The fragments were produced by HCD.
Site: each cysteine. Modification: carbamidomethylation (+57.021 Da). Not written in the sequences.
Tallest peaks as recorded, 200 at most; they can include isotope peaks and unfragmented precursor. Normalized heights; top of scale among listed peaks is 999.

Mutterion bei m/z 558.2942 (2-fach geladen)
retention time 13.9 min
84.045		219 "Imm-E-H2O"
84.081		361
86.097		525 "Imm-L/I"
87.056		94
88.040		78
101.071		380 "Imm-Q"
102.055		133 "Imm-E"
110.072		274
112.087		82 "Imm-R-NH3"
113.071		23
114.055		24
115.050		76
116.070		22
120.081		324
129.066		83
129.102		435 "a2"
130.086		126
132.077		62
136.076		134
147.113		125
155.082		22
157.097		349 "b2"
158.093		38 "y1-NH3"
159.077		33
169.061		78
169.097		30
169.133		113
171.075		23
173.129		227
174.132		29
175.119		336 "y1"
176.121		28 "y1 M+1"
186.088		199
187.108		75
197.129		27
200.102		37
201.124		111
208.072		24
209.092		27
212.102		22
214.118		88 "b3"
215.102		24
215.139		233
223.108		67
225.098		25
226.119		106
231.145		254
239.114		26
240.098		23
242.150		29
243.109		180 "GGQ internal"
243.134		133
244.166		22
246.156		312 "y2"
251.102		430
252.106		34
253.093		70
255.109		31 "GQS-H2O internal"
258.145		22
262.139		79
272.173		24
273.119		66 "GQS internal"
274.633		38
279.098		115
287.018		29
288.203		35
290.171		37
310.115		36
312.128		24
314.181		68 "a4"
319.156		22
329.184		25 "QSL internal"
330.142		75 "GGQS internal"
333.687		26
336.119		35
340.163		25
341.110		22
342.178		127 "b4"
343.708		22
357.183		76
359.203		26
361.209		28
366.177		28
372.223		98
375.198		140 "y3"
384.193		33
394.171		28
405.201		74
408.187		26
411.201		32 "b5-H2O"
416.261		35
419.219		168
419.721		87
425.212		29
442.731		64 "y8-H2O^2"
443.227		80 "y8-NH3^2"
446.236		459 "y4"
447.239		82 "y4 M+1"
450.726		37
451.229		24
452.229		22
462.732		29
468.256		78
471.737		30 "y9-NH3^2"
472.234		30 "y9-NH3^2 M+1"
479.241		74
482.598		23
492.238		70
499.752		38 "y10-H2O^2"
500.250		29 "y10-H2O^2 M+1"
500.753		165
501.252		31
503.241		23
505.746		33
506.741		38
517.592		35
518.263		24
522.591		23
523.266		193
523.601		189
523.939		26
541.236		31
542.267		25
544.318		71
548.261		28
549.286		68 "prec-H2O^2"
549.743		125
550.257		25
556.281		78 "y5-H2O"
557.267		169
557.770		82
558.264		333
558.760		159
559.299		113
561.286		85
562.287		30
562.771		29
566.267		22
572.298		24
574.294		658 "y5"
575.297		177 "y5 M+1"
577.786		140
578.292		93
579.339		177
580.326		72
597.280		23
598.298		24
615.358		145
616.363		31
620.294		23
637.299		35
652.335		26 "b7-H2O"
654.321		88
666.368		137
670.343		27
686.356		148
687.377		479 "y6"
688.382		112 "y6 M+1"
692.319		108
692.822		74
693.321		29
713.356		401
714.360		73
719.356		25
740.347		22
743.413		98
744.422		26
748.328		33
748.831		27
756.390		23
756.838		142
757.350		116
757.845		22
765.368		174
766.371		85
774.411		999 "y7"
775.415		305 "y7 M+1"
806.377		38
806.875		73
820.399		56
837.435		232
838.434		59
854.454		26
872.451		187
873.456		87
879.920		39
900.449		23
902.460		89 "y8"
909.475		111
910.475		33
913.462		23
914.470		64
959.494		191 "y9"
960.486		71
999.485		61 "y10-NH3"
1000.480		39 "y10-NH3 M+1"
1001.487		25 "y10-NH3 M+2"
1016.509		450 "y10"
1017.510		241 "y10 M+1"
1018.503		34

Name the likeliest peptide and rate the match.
{"VGGQSLQAEAR": "99%"}